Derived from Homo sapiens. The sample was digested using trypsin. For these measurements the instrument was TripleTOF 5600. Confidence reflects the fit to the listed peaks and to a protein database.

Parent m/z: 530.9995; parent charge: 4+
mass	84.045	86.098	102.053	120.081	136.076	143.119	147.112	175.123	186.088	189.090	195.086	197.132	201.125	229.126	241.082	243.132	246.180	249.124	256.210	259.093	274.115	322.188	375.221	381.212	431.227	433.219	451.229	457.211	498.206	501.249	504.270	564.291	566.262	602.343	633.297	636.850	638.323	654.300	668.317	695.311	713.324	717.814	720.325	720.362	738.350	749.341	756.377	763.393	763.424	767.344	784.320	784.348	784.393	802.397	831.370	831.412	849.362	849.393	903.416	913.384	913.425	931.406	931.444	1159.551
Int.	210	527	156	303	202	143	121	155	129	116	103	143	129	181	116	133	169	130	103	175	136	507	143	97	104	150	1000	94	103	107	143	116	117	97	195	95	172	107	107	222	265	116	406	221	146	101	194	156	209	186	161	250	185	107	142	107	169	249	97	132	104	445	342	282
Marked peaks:
147.112 → y(1) +K
246.180 → y(2) +V
375.221 → y(3) +E
504.270 → y(4) +E
633.297 → y(5) +E
849.393 → y(7) +ES
713.324 → b(7)
784.348 → b(8) +A
931.444 → b(9) +F
1159.551 → b(11) +VE
831.370 → y(7)-H2O
566.262 → b(6)-H2O
695.311 → b(7)-H2O
767.344 → b(8)-NH3
913.425 → b(9)-H2O
457.211 → b(9)-H2O 2+
84.045 → immonium E-H2O
86.098 → immonium L/I
120.081 → immonium F
Best match: EGRPSGEAFVELESEEEVK
Chance of being right: 99%
Close rivals: none
PTMs: none; Calculated monoisotopic mass: 2119.9910 Da; Share of listed intensity explained: 34%; Cleavages seen: 10 of 18; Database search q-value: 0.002; Protein match: Heterogeneous nuclear ribonucleoprotein H2 (HNRNPH2, P55795); Position in protein: 50-68; Species: Homo sapiens; Precursor neutral mass: 2119.969 Da; Stretches of unproven order: E1-E7, V10-E11, E13-S14